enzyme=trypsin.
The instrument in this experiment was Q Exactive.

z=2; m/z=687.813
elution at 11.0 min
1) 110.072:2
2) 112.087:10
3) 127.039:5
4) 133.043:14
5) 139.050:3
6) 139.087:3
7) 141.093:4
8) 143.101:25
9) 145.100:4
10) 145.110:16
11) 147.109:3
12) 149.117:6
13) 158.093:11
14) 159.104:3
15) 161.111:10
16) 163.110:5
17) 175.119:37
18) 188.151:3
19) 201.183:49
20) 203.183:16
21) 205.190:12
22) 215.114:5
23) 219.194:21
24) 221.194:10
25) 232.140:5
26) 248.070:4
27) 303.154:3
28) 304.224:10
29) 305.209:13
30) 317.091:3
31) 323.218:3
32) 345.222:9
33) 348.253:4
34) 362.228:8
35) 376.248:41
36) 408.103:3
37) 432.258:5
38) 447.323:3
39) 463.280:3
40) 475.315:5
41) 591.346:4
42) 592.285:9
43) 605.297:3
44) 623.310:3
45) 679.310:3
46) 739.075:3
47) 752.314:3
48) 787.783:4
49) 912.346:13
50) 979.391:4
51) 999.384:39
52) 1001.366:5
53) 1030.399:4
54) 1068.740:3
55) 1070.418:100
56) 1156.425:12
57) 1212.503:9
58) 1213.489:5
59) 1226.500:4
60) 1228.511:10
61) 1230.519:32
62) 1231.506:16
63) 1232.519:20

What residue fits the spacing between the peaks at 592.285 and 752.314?
Subtraction gives 160.029, which matches the residue mass of cysteine (C) with carbamidomethylation (160.031).

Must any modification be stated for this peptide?
Yes, it bears an iTRAQ 8-plex tag on the N-terminus, carbamidomethylation on C3, carbamidomethylation on C4 and carbamidomethylation on C5.

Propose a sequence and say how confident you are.
[iTRAQ8plex]-ASC[Carbamidomethyl]C[Carbamidomethyl]C[Carbamidomethyl]SLGR (0.99)

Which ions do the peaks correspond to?
y1 = 175.119, y2 = 232.140, y3 = 345.222, y4 = 432.258, y5 = 592.285, y6 = 752.314, y7 = 912.346, y8 = 999.384, b1 = 376.248, b2 = 463.280, b3 = 623.310, b6 = 1030.399, y1-NH3 = 158.093, y2-NH3 = 215.114, b3-H2O = 605.297, a1 = 348.253, immonium R-NH3 = 112.087, immonium C(cam) = 133.043, cleaved tag = 305.209

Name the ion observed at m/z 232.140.
m/z 232.140 = y2; the last 2 residues (GR), charge 1+.

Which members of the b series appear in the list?
b1, b2, b3 and b6.

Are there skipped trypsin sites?
None were missed.

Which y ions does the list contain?
y1, y2, y3, y4, y5, y6, y7 and y8.